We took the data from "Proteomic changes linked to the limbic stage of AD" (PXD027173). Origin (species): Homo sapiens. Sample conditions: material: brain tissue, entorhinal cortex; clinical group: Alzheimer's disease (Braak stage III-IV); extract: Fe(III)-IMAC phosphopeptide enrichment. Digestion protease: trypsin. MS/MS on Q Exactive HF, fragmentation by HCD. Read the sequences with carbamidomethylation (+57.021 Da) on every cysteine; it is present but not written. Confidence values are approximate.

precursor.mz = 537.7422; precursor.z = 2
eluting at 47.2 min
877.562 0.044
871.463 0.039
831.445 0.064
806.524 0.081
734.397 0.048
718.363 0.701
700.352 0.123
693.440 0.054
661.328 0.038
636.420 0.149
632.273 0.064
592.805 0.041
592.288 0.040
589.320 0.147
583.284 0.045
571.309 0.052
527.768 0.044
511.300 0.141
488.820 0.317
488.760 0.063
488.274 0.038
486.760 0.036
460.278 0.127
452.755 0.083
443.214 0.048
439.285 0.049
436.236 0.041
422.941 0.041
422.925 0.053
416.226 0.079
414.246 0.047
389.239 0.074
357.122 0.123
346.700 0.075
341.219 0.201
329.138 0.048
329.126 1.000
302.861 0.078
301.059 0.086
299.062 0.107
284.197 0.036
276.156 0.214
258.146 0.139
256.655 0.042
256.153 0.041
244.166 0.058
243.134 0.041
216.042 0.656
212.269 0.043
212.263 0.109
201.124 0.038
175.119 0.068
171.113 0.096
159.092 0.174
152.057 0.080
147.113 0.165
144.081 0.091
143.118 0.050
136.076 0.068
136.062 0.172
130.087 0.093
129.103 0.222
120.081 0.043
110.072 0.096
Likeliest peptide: Y(ph)IEEAIEK
Posterior probability: 0.99
Modifications: phosphorylation on Y1; Calculated mass: 1073.4682 Da; Bond coverage: 7 of 7; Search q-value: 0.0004; Source protein: Glutamine synthetase (GLUL, P15104); Residues: 269-276; Order not shown by the fragments: none
Assigned peaks:
mz,ion
129.103,y1-H2O
130.087,y1-NH3
136.076,Y immonium
147.113,y1
216.042,a1
243.134,internal IE
258.146,y2-H2O
276.156,y2
329.126,a2
357.122,b2
389.239,y3
416.226,y7²⁺
443.214,internal IEEA
460.278,y4
571.309,y5-H2O
589.320,y5
700.352,y6-H2O
718.363,y6
831.445,y7